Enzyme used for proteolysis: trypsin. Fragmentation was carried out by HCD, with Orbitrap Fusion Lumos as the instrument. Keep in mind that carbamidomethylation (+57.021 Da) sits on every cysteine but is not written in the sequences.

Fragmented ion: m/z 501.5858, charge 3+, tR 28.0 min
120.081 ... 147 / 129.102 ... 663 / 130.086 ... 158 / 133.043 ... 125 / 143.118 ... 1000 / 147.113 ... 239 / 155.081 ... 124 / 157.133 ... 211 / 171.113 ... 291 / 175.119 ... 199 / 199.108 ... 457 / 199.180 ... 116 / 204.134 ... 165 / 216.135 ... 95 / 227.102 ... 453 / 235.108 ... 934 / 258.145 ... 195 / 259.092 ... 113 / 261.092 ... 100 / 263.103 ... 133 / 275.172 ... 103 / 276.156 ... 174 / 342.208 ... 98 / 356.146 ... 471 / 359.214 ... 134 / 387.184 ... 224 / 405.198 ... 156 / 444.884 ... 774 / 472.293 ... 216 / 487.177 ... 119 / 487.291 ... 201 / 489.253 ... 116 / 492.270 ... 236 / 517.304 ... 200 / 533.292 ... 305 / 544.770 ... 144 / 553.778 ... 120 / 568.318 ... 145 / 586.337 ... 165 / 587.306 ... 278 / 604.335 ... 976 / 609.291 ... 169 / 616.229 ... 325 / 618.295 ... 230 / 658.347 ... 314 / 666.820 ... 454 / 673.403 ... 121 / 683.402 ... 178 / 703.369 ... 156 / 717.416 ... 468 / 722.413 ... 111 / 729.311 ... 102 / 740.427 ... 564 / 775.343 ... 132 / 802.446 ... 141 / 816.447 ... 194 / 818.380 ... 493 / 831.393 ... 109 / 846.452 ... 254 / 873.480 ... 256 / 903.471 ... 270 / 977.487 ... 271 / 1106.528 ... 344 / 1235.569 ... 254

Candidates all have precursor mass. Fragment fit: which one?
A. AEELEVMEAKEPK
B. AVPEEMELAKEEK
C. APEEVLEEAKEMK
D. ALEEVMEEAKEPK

The peptide is AVPEEMELAKEEK (B). b and y ions matched in the spectrum: 2 for A, 16 for B, 3 for C and 1 for D.

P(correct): 0.99
Identified fragments:
147.113 y1
276.156 y2
405.198 y3
533.292 y4
604.335 y5
717.416 y6
359.214 y6^2
846.452 y7
977.487 y8
489.253 y8^2
1106.528 y9
553.778 y9^2
1235.569 y10
618.295 y10^2
666.820 y11^2
444.884 y11^3
171.113 b2
129.102 y1-18
130.086 y1-17
258.145 y2-18
387.184 y3-18
587.306 y5-17
544.770 y9-18^2
609.291 y10-18^2
143.118 a2
199.108 internal PE-28
227.102 internal PE
259.092 internal EE
261.092 internal EM
356.146 internal PEE
616.229 internal PEEME
729.311 internal PEEMEL